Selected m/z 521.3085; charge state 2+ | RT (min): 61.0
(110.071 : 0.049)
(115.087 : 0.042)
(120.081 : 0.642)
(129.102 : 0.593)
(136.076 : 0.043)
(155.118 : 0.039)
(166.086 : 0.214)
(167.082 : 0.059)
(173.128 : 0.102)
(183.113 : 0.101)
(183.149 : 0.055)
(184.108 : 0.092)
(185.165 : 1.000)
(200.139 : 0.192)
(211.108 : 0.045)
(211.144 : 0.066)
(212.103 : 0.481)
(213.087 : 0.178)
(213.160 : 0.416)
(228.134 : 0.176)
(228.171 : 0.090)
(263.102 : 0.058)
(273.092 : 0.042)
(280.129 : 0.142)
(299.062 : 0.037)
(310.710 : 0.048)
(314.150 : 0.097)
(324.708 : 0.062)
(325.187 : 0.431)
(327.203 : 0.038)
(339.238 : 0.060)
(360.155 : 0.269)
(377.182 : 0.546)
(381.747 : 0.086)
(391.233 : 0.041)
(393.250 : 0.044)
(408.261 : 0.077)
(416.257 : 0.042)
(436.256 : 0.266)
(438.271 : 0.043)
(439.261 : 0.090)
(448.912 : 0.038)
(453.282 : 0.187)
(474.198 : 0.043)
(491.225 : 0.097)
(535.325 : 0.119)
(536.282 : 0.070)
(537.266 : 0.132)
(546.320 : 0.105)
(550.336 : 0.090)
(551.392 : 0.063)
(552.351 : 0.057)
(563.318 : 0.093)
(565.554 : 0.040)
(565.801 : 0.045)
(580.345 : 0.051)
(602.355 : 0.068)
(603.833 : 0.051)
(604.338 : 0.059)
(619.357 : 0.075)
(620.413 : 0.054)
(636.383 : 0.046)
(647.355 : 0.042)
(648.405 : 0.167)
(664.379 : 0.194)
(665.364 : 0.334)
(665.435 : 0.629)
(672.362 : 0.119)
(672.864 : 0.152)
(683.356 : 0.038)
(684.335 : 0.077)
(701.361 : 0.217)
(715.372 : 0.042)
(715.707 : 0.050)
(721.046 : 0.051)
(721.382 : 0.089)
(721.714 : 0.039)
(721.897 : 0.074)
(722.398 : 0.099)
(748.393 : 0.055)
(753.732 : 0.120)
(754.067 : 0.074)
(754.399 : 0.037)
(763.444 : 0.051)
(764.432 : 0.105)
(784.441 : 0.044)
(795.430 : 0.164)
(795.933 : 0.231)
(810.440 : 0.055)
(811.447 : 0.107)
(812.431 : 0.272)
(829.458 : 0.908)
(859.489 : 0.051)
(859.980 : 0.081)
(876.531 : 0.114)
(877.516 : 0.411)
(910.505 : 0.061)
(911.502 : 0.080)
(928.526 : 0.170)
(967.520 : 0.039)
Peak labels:
mz,ion
166.086,y(1) +F
280.129,y(2) +N
377.182,y(3) +P
491.225,y(4) +N
701.361,y(6) +PL
829.458,y(7) +K
928.526,y(8) +V
213.160,b(2) +IV
551.392,b(5) +KPL
665.435,b(6) +N
381.747,b(7)^2 +P
876.531,b(8) +N
263.102,y(2)-NH3
360.155,y(3)-NH3
474.198,y(4)-NH3
684.335,y(6)-NH3
812.431,y(7)-NH3
911.502,y(8)-NH3
211.144,b(4)-NH3^2
648.405,b(6)-NH3
324.708,b(6)-NH3^2
185.165,a(2)
184.108,internal NP-CO
200.139,internal LN-CO
212.103,internal NP
228.134,internal LN
228.171,internal VK
325.187,internal PLN
339.238,internal KPL
453.282,internal KPLN
536.282,internal PLNPN
120.081,imm F
Leading candidate: IVKPLNPNF
Confidence: secure
Competing matches: none found
Mods: none; Chemical formula: C50H80N12O12; Error: +0.6 ppm; Share of listed intensity explained: 56%; Protein match: N-acetylneuraminate-9-phosphate synthase (NANS, Q9NR45); Protein positions: 171-179; Neutral mass: 1040.602 Da; Order not shown by the fragments: P4-L5

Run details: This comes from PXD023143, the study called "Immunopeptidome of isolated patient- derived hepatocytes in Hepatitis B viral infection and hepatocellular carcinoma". The sample originates from Homo sapiens. Experimental condition: extract: HLA-I bound peptides (immunoprecipitation). Undigested sample; no protease applied. Peptides were fragmented with HCD and the spectra were recorded on Orbitrap Fusion Lumos.